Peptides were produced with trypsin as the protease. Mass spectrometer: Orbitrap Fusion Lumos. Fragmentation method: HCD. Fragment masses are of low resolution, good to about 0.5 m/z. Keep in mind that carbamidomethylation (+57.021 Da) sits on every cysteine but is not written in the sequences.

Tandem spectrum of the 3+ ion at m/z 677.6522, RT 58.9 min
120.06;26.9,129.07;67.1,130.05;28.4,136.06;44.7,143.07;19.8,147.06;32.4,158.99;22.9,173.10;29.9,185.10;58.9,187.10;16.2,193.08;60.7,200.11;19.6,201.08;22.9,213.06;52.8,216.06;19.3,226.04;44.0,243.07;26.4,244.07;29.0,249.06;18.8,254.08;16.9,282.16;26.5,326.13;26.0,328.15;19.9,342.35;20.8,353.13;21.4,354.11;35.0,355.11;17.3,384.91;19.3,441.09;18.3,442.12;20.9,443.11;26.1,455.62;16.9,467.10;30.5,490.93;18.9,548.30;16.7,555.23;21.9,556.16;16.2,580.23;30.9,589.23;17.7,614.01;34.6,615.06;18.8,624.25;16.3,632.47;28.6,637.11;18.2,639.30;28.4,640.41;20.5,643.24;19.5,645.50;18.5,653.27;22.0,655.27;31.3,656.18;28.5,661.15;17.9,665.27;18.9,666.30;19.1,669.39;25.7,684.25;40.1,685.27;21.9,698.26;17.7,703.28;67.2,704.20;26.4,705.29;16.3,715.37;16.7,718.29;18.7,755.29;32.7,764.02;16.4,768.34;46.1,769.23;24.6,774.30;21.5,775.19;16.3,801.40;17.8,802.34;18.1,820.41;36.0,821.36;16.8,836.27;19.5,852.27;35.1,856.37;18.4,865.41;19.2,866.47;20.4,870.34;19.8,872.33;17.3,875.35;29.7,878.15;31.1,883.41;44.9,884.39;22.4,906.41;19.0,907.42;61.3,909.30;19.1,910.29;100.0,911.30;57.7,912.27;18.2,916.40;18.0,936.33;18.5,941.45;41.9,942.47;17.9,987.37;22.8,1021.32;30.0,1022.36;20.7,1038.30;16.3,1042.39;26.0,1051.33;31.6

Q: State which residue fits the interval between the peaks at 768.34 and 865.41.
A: A difference of 97.07 is observed; it matches proline (P), residue mass 97.05.

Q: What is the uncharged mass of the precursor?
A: Taking the proton mass 1.00728 off the m/z and then multiplying by 3 gives 2029.935 Da.

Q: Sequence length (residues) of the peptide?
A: It has 17 residues.

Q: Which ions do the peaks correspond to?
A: y1 147.06; y5 698.26; y7 910.29; y10^2 632.47; y14^2 852.27; b2 213.06; b3 328.15; b4 443.11; b6 655.27; b7 768.34; b8 865.41; y1-18 129.07; a2 185.10; imm. Y 136.06; b7+i 769.23; y7+i 911.30

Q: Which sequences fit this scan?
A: VIDDPDLPQQPDECYVK - 0.99